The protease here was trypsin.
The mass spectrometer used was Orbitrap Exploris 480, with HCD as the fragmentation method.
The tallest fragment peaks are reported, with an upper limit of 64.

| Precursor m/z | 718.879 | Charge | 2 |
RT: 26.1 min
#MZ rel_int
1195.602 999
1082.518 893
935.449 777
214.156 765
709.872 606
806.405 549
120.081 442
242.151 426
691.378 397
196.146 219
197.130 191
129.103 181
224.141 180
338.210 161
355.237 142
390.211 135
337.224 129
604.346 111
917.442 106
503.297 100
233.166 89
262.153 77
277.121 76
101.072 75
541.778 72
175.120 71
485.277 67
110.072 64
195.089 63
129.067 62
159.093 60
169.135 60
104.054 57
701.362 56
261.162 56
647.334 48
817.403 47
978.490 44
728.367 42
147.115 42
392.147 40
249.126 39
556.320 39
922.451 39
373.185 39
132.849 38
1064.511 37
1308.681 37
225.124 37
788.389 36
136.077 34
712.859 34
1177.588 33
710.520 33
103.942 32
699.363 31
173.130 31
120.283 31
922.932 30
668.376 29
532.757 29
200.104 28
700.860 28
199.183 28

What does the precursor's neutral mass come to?
1435.743 Da; that is (m/z − 1.00728) times 2.

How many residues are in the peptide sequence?
Length: 12 residues.

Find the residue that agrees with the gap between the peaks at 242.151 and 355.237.
The gap amounts to 113.086; the matching residue is leucine or isoleucine (L/I) at residue mass 113.084.

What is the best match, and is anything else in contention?
QILFEDSTIQSR
Match confidence: 99%

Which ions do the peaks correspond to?
101.072	a1
120.081	immonium F
175.120	y1
214.156	a2
224.141	b2-H2O
225.124	b2-NH3
233.166	int. LF-CO
242.151	b2
249.126	int. FE-CO
261.162	int. LF
262.153	y2
277.121	int. FE
337.224	b3-H2O
338.210	b3-NH3
355.237	b3
373.185	y3-NH3
390.211	y3
392.147	int. FED
485.277	b4-NH3
503.297	y4
532.757	y9-H2O 2+
604.346	y5
691.378	y6
709.872	precursor-H2O 2+
728.367	b6-H2O
788.389	y7-H2O
806.405	y7
935.449	y8
1064.511	y9-H2O
1082.518	y9
1177.588	y10-H2O
1195.602	y10
1308.681	y11

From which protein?
Chemotaxis protein (C3Y92_15715, A0A4P6HT41, Solidesulfovibrio carbinolicus), residues 423 to 434.

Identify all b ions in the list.
b2 and b3.

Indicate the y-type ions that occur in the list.
y1, y2, y3, y4, y5, y6, y7, y8, y9, y10 and y11.